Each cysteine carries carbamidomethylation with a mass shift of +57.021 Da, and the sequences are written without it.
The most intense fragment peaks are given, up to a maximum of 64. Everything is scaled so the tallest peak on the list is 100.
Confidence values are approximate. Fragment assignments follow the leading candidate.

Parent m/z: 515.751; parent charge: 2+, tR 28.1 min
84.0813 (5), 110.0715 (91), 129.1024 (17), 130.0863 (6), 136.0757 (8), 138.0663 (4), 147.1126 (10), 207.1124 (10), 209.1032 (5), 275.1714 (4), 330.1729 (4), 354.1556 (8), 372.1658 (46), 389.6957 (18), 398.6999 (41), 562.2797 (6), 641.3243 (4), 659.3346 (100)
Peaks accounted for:
147.1126,y_1 +K
275.1714,y_3 +GA
562.2797,y_6 +GTE
659.3346,y_7 +P
330.1729,y_7++
398.6999,y_8++ +H
372.1658,b_3 +YAH
129.1024,y_1-H2O
130.0863,y_1-NH3
641.3243,y_7-H2O
389.6957,y_8-H2O++
354.1556,b_3-H2O
207.1124,a_2
209.1032,internal-AH
84.0813,immonium K-NH3
110.0715,immonium H
136.0757,immonium Y
Match: YAHPGTEGAK - 99%
Modified residues: none
Chemical formula: C45H67N13O15
Calculated monoisotopic mass: 1029.4880 Da
Bonds covered: 5 of 9
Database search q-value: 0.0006
Species: Pseudomonas putida
Precursor neutral mass: 1029.487 Da
Residues the ladder does not order: Y1-A2, G5-E7, G8-A9

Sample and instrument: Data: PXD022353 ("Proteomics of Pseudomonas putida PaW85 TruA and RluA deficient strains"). The sample is from Pseudomonas putida KT2440. Sample conditions: strain: PaW85 (KT2440 isogenic); material: whole cells; genotype: rluA deletion; medium: M9 glucose + casamino acids; time: mid-log phase. The proteins were cleaved with trypsin. The mass spectrometer was LTQ Orbitrap XL.